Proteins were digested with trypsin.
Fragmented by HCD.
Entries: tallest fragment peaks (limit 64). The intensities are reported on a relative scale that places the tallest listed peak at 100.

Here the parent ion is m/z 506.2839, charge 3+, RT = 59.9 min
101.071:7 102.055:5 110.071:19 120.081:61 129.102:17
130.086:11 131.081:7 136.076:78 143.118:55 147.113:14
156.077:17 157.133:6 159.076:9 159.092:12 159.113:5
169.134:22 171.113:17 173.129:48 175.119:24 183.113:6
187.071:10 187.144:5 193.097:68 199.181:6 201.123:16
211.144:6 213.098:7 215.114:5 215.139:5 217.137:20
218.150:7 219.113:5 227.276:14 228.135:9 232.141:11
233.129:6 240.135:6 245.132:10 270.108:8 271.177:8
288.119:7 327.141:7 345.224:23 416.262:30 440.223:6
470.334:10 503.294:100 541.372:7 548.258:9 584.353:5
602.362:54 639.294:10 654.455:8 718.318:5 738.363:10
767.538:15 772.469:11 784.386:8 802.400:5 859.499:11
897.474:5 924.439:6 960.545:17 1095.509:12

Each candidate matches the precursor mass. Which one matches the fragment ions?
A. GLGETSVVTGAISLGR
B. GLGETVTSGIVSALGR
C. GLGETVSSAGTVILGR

B fits best. Matches among the b and y ions: 5 for A, 12 for B and 7 for C.

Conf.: 0.99
Assignments: imm E = 102.055 | a2 = 143.118 | b2 = 171.113 | y1 = 175.119 | y2-NH3 = 215.114 | b3 = 228.135 | y2 = 232.141 | internal-GET-H2O = 270.108 | internal-GET = 288.119 | y3 = 345.224 | y4 = 416.262 | y5 = 503.294 | y6-H2O = 584.353 | y6 = 602.362 | y8 = 772.469 | b9-H2O = 784.386 | b9 = 802.400 | y9 = 859.499 | b10-H2O = 897.474 | y10 = 960.545